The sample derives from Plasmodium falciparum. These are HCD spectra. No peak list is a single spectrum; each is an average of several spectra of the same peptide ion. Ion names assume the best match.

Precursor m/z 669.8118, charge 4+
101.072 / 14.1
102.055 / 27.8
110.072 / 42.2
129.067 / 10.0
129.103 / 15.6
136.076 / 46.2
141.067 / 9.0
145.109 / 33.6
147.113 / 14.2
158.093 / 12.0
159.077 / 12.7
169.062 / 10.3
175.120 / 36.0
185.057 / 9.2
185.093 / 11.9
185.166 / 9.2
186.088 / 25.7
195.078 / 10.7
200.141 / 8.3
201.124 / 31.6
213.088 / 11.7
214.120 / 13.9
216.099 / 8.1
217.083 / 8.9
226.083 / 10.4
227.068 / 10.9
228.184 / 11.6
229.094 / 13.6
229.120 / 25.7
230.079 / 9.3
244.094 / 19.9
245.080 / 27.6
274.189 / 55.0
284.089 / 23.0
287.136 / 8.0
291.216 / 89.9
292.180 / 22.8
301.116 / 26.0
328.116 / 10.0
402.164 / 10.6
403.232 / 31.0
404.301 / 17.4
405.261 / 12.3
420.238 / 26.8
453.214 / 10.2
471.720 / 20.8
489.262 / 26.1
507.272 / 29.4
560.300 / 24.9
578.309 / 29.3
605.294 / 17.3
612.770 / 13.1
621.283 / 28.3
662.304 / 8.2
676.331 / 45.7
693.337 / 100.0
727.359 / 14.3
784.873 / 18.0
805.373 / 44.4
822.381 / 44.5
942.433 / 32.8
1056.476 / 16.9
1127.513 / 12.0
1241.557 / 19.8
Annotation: {"y1+ +R": 175.120, "y2+ +V": 274.189, "y3+ +E": 403.232, "y5+ +SD": 605.294, "y6+ +A": 676.331, "y7+ +E": 805.373, "y8+ +H": 942.433, "y8++": 471.720, "y9+ +N": 1056.476, "y10+ +A": 1127.513, "y11+ +N": 1241.557, "y11++": 621.283, "y13++ +LV": 727.359, "y14++ +D": 784.873, "b1+ +(+144.10)-F": 292.180, "b2+ +Q": 420.238, "b3+ +S": 507.272, "b4+ +A": 578.309, "b5+ +D": 693.337, "b6+ +E": 822.381, "y1-NH3+": 158.093, "y11-NH3++": 612.770, "y12-NH3++": 662.304, "b3-H2O+": 489.262, "b4-H2O+": 560.300, "int SA-H2O": 141.067, "int SA": 159.077, "int GQ": 186.088, "int DL-CO": 201.124, "int VN": 214.120, "int QS": 216.099, "int DE-CO": 217.083, "int DE-H2O": 227.068, "int DL": 229.120, "int QD": 244.094, "int DE": 245.080, "int QSA": 287.136, "int GQD": 301.116, "int QSAD": 402.164, "immonium Q": 101.072, "immonium E": 102.055, "immonium H": 110.072, "whole tag": 145.109}
Top candidate: (+144.10)-FQSADETGQDLVNANHEASDEVR - very strong, 99%
Chemical formula: C107[13C]3H170N33[15N]O44
Theoretical neutral mass: 2675.2181 Da
Matched intensity: 75%
Cleavages seen: 18 of 22